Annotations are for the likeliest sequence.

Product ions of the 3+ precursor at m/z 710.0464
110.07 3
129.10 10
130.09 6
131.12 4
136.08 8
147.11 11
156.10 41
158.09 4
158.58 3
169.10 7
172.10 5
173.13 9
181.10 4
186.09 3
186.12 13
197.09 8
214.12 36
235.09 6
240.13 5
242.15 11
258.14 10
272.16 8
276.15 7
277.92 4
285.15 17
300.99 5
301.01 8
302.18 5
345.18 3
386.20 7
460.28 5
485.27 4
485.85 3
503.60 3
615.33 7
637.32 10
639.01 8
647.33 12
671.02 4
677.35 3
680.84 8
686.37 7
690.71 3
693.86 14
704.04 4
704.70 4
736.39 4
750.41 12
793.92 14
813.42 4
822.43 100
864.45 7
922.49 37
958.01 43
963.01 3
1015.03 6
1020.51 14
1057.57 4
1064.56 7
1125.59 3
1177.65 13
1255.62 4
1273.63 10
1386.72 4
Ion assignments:
mz,ion
147.11,y1
276.15,y2
460.28,y4
686.37,y6
1057.57,y9
1273.63,y11
637.32,y11++
1386.72,y12
693.86,y12++
750.41,y13++
793.92,y14++
822.43,y15++
922.49,y16++
615.33,y16+++
958.01,y17++
639.01,y17+++
1015.03,y18++
214.12,b2
285.15,b3
485.27,b4
129.10,y1-H2O
130.09,y1-NH3
258.14,y2-H2O
1255.62,y11-H2O
813.42,y15-H2O++
197.09,b2-NH3
186.12,a2
704.04,parent-H2O+++
1064.56,parent++
158.09,int NA-CO
186.09,int NA
272.16,int AK(lac)
345.18,int K(lac)GS
386.20,int NAK(lac)
Candidate: VNAK(lac)GSIISESQRPEALEK
Confidence: strong
Modified residues: lactylation on K4
Calculated monoisotopic mass: 2127.1172 Da
Share of listed intensity explained: 68%
From protein: Titin (LOC113211101, A0A9C6U6V3)
Residues whose order the peaks leave open: S9-E10, S11-R13, P14-E15, A16-L17

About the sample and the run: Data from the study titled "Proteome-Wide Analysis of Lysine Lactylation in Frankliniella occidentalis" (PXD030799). The sample was sourced from Frankliniella sp. BIOUG14947-G11. Survey of lysine lactylation across the proteome of the western flower thrips, a vector of plant viruses. Whole thrips proteins were digested and lactylated peptides were enriched with an anti-lactyllysine antibody; there are no experimental groups. Sample conditions: material: whole insect; extract: anti-lactyllysine immunoaffinity enrichment. Digestion of the proteins employed trypsin. Note that the data were acquired on Q Exactive HF with HCD fragmentation.